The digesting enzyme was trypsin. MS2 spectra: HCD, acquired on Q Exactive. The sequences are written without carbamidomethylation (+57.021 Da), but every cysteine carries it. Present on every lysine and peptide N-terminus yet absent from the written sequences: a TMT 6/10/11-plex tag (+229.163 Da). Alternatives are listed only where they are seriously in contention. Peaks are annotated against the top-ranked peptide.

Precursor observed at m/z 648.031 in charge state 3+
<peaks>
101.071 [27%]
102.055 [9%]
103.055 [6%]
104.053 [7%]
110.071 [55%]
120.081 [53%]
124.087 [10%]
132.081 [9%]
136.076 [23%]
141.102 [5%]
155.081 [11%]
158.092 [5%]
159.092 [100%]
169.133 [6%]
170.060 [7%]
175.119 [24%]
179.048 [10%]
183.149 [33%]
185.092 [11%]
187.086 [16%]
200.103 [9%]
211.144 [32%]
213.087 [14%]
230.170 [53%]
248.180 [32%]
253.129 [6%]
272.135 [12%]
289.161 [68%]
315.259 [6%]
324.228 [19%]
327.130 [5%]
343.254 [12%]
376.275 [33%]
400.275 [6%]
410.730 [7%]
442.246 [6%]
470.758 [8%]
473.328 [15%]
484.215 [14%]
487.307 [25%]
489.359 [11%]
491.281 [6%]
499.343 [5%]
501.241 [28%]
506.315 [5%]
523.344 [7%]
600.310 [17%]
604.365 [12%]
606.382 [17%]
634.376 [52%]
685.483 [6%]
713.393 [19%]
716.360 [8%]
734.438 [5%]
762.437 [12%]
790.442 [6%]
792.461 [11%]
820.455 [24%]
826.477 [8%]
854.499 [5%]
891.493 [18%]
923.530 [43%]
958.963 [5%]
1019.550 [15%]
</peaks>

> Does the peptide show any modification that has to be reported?
No, there is none to report.

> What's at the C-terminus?
Arginine, symbol R.

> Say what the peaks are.
101.071: imm(Q)
120.081: imm(F)
158.092: y1-17
159.092: imm(W)
175.119: y1
183.149: internal PL-28
185.092: internal PD-28
200.103: internal AQ
211.144: internal PL
213.087: internal PD
230.170: whole tag
272.135: y2-17
289.161: y2
315.259: a1
324.228: internal PLL
327.130: internal PDN
343.254: b1
400.275: b2
484.215: y4-17
487.307: b3
501.241: y4
600.310: y5
606.382: a4
634.376: b4
713.393: y6
792.461: a5
820.455: b5
826.477: y7
891.493: b6
923.530: y8
1019.550: b7

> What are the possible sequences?
- IGSFWAQPLLVPDNR	99%

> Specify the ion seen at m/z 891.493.
The peak at m/z 891.493 comes from b6, that is, the first 6 residues (IGSFWA), charge 1+.